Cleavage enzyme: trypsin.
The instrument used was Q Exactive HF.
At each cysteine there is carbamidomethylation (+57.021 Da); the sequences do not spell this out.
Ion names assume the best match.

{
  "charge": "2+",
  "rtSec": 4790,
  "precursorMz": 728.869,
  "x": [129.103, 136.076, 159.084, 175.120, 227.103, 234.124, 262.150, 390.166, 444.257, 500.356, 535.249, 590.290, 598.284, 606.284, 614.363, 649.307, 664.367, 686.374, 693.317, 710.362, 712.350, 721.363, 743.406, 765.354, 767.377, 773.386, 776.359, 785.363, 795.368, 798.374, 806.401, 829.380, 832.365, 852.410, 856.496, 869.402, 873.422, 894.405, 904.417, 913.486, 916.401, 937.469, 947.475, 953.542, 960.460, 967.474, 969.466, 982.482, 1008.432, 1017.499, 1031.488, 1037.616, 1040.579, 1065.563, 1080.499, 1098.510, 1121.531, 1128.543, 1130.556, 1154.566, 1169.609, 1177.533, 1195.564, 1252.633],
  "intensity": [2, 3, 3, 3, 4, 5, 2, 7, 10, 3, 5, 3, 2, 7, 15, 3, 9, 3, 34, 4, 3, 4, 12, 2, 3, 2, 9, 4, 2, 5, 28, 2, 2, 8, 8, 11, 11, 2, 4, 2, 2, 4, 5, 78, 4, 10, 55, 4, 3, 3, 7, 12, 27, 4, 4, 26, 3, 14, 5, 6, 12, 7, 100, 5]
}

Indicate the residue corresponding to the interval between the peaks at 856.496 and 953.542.
The residue mass of proline (P) is 97.053, which matches the gap of 97.046.

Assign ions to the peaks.
m/z 175.120: y1 +R
m/z 444.257: y4 +PAT
m/z 614.363: y6 +GL
m/z 743.406: y7 +E
m/z 856.496: y8 +L
m/z 953.542: y9 +P
m/z 1040.579: y10 +S
m/z 1169.609: y11 +E

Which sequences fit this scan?
SAEESPLEGLPATR, 0.99
Looks chimeric with: NFPEYLSASGESR/2 at m/z 728.84, with y2 262.150, y5 535.249, y6 606.284, y7 693.317, y8 806.401, y9 969.466, y10 1098.510, y11 1195.564